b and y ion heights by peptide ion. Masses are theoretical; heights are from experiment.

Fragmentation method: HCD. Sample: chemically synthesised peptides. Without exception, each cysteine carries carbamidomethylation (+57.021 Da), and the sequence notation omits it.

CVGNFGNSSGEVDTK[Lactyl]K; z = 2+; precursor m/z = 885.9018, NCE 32
[147.113, 939] "y1"
[260.106, 168] "b2"
[317.128, 502] "b3"
[347.229, 414] "y2"
[448.277, 362] "y3"
[635.261, 365] "b6"
[662.372, 627] "y5"
[749.304, 159] "b7"
[848.436, 250] "y7"
[935.468, 720] "y8"
[1022.500, 416] "y9"
[1136.543, 446] "y10"
[1193.564, 442] "y11"
[1340.633, 332] "y12"
[1511.697, 1000] "y14"

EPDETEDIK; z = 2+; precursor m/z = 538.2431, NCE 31
[147.113, 397] "y1"
[227.103, 885] "b2"
[260.197, 29] "y2"
[303.161, 60] "y5^2"
[342.130, 295] "b3"
[471.172, 116] "b4"
[504.266, 19] "y4"
[572.220, 48] "b5"
[605.314, 156] "y5"
[701.262, 51] "b6"
[734.357, 267] "y6"
[849.384, 1000] "y7"
[929.373, 43] "b8"

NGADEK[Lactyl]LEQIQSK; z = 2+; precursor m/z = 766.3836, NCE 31
[147.113, 860] "y1"
[172.072, 804] "b2"
[234.145, 652] "y2"
[243.109, 541] "b3"
[344.151, 54] "b6^2"
[358.136, 301] "b4"
[362.203, 602] "y3"
[465.214, 116] "b8^2"
[475.287, 681] "y4"
[487.178, 282] "b5"
[587.819, 33] "y9^2"
[603.346, 759] "y5"
[687.294, 237] "b6"
[709.362, 60] "y12^2"
[732.389, 1000] "y6"
[845.473, 888] "y7"
[929.421, 21] "b8"
[1045.589, 574] "y8"
[1057.480, 127] "b9"
[1174.631, 365] "y9"
[1289.658, 570] "y10"
[1360.695, 13] "y11"

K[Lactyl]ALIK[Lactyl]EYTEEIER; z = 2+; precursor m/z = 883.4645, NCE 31
[175.119, 817] "y1"
[272.160, 747] "b2"
[304.162, 94] "y2"
[385.245, 1000] "b3"
[417.246, 81] "y3"
[498.329, 68] "b4"
[546.288, 113] "y4"
[610.824, 19] "b9^2"
[634.804, 86] "y9^2"
[675.331, 93] "y5"
[691.346, 6] "y10^2"
[698.445, 51] "b5"
[747.888, 45] "y11^2"
[776.378, 142] "y6"
[783.406, 45] "y12^2"
[827.487, 23] "b6"
[939.442, 249] "y7"
[1068.484, 559] "y8"
[1091.598, 5] "b8"
[1268.600, 784] "y9"
[1381.685, 252] "y10"
[1494.769, 114] "y11"
[1565.806, 6] "y12"

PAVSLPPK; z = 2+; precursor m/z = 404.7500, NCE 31
[147.113, 1000] "y1"
[169.097, 390] "b2"
[244.166, 649] "y2"
[268.166, 431] "b3"
[341.218, 842] "y3"
[355.198, 80] "b4"
[454.302, 207] "y4"
[468.282, 134] "b5"
[541.334, 193] "y5"
[565.334, 86] "b6"
[640.403, 146] "y6"
[711.440, 323] "y7"

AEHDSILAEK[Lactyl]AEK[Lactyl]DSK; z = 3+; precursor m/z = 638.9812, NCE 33
[147.113, 549] "y1"
[201.087, 109] "b2"
[234.145, 314] "y2"
[349.172, 228] "y3"
[453.173, 130] "b4"
[475.245, 105] "y7^2"
[540.205, 242] "b5"
[549.288, 354] "y4"
[653.289, 567] "b6"
[678.330, 329] "y5"
[749.368, 1000] "y6"
[766.373, 474] "b7"
[837.410, 359] "b8"
[949.484, 448] "y7"
[966.453, 247] "b9"
[1078.526, 211] "y8"
[1149.563, 196] "y9"

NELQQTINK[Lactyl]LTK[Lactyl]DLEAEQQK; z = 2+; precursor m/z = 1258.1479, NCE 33
[147.113, 531] "y1"
[244.093, 1000] "b2"
[357.177, 701] "b3"
[603.310, 691] "y5"
[732.352, 407] "y6"
[1261.627, 708] "y10"
[1374.711, 488] "y11"